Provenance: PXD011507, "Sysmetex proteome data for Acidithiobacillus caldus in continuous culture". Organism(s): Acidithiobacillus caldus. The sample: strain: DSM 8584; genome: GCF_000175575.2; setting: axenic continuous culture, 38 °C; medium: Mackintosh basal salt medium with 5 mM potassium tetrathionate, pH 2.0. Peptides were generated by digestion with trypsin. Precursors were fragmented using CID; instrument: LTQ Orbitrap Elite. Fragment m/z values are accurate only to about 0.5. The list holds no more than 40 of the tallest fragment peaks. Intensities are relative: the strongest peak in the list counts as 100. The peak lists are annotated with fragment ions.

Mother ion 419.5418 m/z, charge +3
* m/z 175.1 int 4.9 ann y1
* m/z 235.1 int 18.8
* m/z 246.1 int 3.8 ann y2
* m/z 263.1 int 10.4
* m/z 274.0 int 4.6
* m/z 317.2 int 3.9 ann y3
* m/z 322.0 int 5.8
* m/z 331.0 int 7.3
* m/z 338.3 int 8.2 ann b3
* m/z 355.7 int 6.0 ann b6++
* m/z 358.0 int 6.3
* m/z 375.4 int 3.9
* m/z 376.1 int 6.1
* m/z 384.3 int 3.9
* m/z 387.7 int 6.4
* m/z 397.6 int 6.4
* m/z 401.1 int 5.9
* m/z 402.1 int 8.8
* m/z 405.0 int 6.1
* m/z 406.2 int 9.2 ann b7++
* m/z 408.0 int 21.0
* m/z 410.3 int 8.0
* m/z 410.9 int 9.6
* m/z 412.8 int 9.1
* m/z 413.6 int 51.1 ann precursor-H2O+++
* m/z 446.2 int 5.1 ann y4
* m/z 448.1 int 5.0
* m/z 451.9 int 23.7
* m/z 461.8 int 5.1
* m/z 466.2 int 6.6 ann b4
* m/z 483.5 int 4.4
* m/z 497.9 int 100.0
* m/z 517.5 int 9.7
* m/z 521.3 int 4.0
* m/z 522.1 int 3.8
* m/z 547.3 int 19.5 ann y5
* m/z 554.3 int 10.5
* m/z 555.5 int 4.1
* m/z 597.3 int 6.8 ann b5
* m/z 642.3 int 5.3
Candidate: HEAQMLTEAAR
Confidence: high
Runners-up: none close
Elemental formula: C51H85N17O18S
Monoisotopic mass: 1255.5979 Da
Precursor mass error: +4.5 ppm
Explained intensity: 28%
Bond coverage: 8 of 10
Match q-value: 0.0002
Order not fixed by the main ion series: H1-A3